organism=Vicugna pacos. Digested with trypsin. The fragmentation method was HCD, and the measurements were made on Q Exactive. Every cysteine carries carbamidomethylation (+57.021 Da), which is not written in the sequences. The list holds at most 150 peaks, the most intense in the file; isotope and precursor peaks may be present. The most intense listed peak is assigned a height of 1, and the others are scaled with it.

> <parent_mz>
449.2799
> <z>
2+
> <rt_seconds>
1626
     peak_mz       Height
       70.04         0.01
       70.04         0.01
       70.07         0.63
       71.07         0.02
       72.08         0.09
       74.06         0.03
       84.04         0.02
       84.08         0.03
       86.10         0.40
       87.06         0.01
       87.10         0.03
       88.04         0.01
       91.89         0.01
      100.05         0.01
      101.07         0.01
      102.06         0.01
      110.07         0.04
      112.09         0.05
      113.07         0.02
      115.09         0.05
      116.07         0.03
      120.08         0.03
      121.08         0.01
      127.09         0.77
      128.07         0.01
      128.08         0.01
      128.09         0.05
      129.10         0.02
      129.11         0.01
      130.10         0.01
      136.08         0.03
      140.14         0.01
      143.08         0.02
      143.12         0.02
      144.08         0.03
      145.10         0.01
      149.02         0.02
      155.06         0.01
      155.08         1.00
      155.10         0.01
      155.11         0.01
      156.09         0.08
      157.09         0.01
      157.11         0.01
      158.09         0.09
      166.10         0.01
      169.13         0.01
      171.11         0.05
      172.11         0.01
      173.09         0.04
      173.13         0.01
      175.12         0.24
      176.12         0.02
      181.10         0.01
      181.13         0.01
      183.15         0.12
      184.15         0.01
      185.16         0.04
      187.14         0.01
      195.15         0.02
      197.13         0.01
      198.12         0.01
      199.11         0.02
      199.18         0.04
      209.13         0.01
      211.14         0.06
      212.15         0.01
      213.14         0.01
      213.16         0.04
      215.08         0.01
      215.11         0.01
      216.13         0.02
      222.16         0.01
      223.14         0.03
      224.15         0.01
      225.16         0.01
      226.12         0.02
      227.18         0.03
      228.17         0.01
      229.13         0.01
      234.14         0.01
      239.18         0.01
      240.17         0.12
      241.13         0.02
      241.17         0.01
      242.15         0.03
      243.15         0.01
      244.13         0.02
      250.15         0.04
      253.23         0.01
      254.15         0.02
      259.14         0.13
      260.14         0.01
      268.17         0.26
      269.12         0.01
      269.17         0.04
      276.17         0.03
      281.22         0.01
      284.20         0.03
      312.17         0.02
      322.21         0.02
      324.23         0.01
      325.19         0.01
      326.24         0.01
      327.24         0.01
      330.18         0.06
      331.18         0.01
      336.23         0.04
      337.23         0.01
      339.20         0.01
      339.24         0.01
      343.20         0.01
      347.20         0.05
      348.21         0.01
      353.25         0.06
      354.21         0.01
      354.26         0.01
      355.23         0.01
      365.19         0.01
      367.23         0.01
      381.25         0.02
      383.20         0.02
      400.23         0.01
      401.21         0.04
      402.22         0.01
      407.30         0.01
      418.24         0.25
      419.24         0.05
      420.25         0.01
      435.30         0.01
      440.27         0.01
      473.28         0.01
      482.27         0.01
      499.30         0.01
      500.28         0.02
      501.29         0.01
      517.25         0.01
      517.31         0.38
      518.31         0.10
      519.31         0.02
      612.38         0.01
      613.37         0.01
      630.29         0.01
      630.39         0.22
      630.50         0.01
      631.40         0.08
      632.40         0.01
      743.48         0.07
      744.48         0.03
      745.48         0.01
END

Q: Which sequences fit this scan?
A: GPLLVAATR (99%)

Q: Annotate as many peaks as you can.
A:
| m/z | ion |
|---|---|
| 155.08 | b2 |
| 127.09 | a2 |
| 70.07 | immonium P |
| 86.10 | immonium L/I |
| 517.31 | y5 |
| 268.17 | b3 |
| 418.24 | y4 |
| 175.12 | y1 |
| 630.39 | y6 |
| 259.14 | y2-17 |
| 240.17 | a3 |
| 183.15 | int PL-28 |
| 518.31 | y5 13C |
| 72.08 | immonium V |
| 158.09 | y1-17 |
| 156.09 | b2 13C |
| 631.40 | y6 13C |
| 743.48 | y7 |
| 211.14 | int PL |
| 353.25 | a4 |
| 330.18 | y3-17 |
| 171.11 | int VA |
| 419.24 | y4 13C |
| 115.09 | int AA-28 |
| 347.20 | y3 |
| 128.09 | a2 13C |
| 112.09 | immonium R-17 |
| 250.15 | b3-18 |
| 199.18 | int LL-28 |
| 185.16 | int LV-28 |
| 213.16 | int LV |
| 173.09 | int AT |
| 401.21 | y4-17 |
| 269.17 | b3 13C |
| 284.20 | int LVA |
| 227.18 | int LL |
| 276.17 | y2 |
| 87.10 | immonium L/I 13C |
| 242.15 | int VAA |
| 74.06 | immonium T |
| 744.48 | y7 13C |
| 71.07 | immonium P 13C |
| 143.12 | int VA-28 |
| 244.13 | int AAT |
| 519.31 | y5 13C2 |
| 226.12 | int AAT-18 |
| 500.28 | y5-17 |
| 143.08 | int AA |
| 381.25 | b4 |
| 176.12 | y1 13C |
| 260.14 | y2-17 13C |
| 241.17 | a3 13C |
| 145.10 | int AT-28 |
| 354.26 | a4 13C |
| 632.40 | y6 13C2 |
| 157.11 | y1-18 |
| 324.23 | int PLL |
| 348.21 | y3 13C |
| 343.20 | int VAAT |
| 184.15 | int PL-28 13C |
| 745.48 | y7 13C2 |
| 331.18 | y3-17 13C |
| 499.30 | y5-18 |
| 420.25 | y4 13C2 |
| 613.37 | y6-17 |
| 326.24 | int LLV |
| 355.23 | int LVAA |
| 212.15 | int PL 13C |
| 129.11 | immonium R |
| 400.23 | y4-18 |
| 402.22 | y4-17 13C |
| 440.27 | parent-18^2 |
| 501.29 | y5-17 13C |
| 157.09 | b2 13C2 |
| 612.38 | y6-18 |

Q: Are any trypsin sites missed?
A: None present.

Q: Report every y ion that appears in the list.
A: y1, y2, y3, y4, y5, y6 and y7.